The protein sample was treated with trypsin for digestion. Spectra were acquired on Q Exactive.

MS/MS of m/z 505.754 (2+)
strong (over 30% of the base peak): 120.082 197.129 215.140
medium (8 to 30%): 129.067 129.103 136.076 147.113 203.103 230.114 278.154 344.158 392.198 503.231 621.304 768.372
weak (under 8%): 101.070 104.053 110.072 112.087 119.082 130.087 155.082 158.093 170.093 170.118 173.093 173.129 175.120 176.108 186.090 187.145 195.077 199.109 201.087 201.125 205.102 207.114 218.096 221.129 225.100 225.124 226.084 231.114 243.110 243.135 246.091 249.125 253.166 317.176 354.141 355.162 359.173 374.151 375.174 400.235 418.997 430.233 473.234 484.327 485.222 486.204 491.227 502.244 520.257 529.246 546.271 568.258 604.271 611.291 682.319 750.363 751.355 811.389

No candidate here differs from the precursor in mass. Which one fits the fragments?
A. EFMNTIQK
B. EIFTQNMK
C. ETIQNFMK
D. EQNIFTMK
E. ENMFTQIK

Pick B, EIFTQNMK.

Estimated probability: 99%
Peak labels: 101.070 immonium Q | 104.053 immonium M | 120.082 immonium F | 129.103 y(1)-H2O | 130.087 y(1)-NH3 | 147.113 y(1) | 215.140 a(2) | 218.096 int(NM-CO) | 221.129 int(FT-CO) | 225.124 b(2)-H2O | 230.114 int(TQ) | 231.114 int(FT-H2O) | 243.110 int(QN) | 243.135 b(2) | 246.091 int(NM) | 249.125 int(FT) | 278.154 y(2) | 344.158 int(TQN) | 374.151 int(QNM) | 375.174 y(3)-NH3 | 392.198 y(3) | 491.227 int(FTQN) | 502.244 y(4)-H2O | 503.231 y(4)-NH3 | 520.257 y(4) | 621.304 y(5) | 750.363 y(6)-H2O | 768.372 y(6)